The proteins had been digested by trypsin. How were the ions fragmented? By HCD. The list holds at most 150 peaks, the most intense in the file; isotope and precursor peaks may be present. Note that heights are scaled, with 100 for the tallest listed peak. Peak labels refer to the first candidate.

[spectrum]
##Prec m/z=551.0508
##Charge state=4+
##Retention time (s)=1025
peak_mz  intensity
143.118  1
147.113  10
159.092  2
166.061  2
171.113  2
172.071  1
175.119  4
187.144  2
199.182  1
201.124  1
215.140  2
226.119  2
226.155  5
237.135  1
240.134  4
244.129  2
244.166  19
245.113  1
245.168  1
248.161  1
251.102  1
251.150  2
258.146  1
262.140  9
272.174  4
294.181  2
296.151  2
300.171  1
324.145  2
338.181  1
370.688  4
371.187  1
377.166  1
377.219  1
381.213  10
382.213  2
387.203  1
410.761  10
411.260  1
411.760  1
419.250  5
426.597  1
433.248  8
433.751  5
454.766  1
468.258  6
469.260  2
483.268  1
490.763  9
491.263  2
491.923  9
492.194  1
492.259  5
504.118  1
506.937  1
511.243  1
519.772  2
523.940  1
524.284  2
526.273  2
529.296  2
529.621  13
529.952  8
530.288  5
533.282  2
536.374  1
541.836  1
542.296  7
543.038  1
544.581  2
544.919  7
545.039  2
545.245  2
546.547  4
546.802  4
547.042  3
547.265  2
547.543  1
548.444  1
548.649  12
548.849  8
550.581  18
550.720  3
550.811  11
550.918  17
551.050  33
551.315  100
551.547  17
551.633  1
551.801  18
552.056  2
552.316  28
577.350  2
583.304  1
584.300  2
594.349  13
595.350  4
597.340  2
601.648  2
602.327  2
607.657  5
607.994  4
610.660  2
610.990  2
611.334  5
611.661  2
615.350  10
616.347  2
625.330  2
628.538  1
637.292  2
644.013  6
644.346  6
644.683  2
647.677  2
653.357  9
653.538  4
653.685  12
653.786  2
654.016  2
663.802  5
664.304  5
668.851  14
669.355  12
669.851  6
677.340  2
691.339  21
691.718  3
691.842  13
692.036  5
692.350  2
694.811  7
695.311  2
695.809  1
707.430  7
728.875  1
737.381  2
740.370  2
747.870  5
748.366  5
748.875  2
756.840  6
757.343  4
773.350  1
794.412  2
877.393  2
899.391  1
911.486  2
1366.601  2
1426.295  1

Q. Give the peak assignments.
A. 143.118 is int(IG-CO), 147.113 is y1, 171.113 is int(IG), 226.119 is b3-H2O, 226.155 is y2-H2O, 244.129 is b3, 244.166 is y2, 245.168 is y2 13C, 251.150 is int(LH), 410.761 is y7++, 411.260 is y7++ 13C, 411.760 is y7++ 13C2, 433.248 is b8++, 433.751 is b8++ 13C, 490.763 is b9++, 491.263 is b9++ 13C, 491.923 is y13+++, 492.259 is y13+++ 13C, 526.273 is b10++, 529.296 is y19++++, 529.621 is y14+++, 529.952 is y14+++ 13C, 530.288 is y14+++ 13C2, 546.547 is p-H2O++++, 546.802 is p-H2O++++ 13C, 551.050 is p++++, 583.304 is b11++, 594.349 is y5, 595.350 is y5 13C, 597.340 is b6-H2O, 602.327 is y11-H2O++, 607.657 is b17+++, 607.994 is b17+++ 13C, 610.660 is y16+++, 610.990 is y16+++ 13C, 611.334 is y11++, 615.350 is b6, 668.851 is y12++, 669.355 is y12++ 13C, 669.851 is y12++ 13C2, 691.339 is b13++, 691.842 is b13++ 13C, 707.430 is y6, 728.875 is y13-NH3++, 737.381 is y13++

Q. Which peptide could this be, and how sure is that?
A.
1. SGVKKDLHDANTDLIGRHPK (prob. 99%)